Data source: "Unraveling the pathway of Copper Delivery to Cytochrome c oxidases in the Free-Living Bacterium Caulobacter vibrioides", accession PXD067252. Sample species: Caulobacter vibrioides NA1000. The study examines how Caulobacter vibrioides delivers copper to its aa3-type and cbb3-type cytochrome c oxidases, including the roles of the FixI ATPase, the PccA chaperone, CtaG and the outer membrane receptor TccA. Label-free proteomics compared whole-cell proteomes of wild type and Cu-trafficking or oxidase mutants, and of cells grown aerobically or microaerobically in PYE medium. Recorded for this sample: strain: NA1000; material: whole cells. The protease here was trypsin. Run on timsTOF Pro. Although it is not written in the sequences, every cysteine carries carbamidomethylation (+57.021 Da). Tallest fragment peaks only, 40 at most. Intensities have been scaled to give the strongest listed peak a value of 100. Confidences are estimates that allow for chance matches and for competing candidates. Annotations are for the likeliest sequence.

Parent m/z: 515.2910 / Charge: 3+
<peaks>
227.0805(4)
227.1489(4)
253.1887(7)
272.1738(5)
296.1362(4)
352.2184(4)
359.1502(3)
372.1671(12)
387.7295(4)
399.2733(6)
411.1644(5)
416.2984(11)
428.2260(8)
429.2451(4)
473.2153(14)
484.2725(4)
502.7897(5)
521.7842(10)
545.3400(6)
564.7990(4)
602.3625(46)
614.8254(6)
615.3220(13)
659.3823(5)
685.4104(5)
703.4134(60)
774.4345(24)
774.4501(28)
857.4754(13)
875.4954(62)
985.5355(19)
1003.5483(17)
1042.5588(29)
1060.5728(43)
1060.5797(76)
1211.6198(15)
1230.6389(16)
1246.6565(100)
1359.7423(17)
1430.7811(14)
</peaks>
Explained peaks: 416.2984 = y3 | 545.3400 = y4 | 602.3625 = y5 | 703.4134 = y6 | 774.4501 = y7 | 387.7295 = y7(2+) | 875.4954 = y8 | 1003.5483 = y9 | 1060.5728 = y10 | 1246.6565 = y11 | 1359.7423 = y12 | 1430.7811 = y13 | 399.2733 = y3-NH3 | 685.4104 = y6-H2O | 857.4754 = y8-H2O | 429.2451 = y8-H2O(2+) | 985.5355 = y9-H2O | 1042.5588 = y10-H2O | 521.7842 = y10-H2O(2+) | 614.8254 = y11-H2O(2+) | 615.3220 = y11-NH3(2+) | 372.1671 = WGQ internal | 473.2153 = WGQT internal
Interpretation: LAIWGQTATGELKR (99%)
Modifications: none
Molecular formula: C69H114N20O20
Monoisotopic mass: 1542.8518 Da
Matched intensity: 74%
Organism: Caulobacter vibrioides
Neutral mass: 1542.851 Da